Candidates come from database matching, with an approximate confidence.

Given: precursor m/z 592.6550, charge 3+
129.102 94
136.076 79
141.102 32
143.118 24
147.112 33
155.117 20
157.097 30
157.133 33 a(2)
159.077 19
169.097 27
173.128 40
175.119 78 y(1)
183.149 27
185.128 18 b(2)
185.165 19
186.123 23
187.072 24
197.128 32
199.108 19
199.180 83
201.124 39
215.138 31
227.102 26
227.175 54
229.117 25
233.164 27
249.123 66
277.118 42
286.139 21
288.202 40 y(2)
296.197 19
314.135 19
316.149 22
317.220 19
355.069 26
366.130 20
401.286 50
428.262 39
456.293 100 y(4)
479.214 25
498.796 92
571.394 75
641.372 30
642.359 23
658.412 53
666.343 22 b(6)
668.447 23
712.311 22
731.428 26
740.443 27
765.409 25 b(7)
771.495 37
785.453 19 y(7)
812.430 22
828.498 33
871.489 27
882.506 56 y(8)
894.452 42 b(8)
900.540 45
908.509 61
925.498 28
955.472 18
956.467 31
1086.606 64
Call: ALLHAC[+57.0215]VEPSEIPAIR
Confidence in the match: 99%
Mods: carbamidomethylation on C6; Monoisotopic mass: 1774.9400 Da; Bonds covered: 8 of 15; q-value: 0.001; Measured neutral mass: 1774.943 Da; Order not shown by the fragments: A1-L2, L3-C6, S10-I12, P13-A14

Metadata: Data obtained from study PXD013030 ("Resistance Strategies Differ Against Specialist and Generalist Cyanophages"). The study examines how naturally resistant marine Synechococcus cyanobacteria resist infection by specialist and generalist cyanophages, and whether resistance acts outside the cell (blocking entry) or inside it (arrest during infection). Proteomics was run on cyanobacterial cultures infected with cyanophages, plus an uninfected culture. Sample conditions: organism: Synechococcus; treatment: cyanophage infection. Enzymatic digestion was performed using trypsin. Mass spectrometer Q Exactive, fragmentation HCD.